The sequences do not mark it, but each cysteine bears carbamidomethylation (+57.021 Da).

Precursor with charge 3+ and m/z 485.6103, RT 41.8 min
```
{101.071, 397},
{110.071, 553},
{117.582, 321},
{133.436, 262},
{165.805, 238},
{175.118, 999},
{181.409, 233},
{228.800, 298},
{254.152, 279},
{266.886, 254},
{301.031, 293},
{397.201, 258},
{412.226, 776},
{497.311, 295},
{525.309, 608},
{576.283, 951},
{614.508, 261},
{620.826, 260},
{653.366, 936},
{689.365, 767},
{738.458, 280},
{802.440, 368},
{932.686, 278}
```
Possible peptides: {"RAPSLQILTYHR": "very strong"}
Modifications: none
Molecular formula: C65H107N21O17
Calculated monoisotopic mass: 1453.8154 Da
Mass error: -4.3 ppm
Matched intensity: 65%
Cleavages seen: 6 of 11
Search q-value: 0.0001
Protein's organism: Nitrospira moscoviensis
Residues whose order the peaks leave open: R1-S4, T9-H11
Annotated peaks:
y1	175.118
y4	576.283
y5	689.365
b4	412.226
b5	525.309
b6	653.366
b5-H2O++	254.152
a5	497.311
Imm-Q	101.071
Imm-H	110.071

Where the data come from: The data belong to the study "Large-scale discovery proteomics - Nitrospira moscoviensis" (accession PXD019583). The biological source of the sample is Nitrospira moscoviensis. Sample details: run type: fraction series; strain: M-1; genome: NZ_CP011801.1; material: cells; medium: NOB mineral salts medium with nitrite; setting: membrane bioreactor, steady state; extract: soluble protein fraction, high pH reversed-phase fractionated; fraction: high pH fraction 7. Cleavage enzyme: trypsin. Recorded on Q Exactive.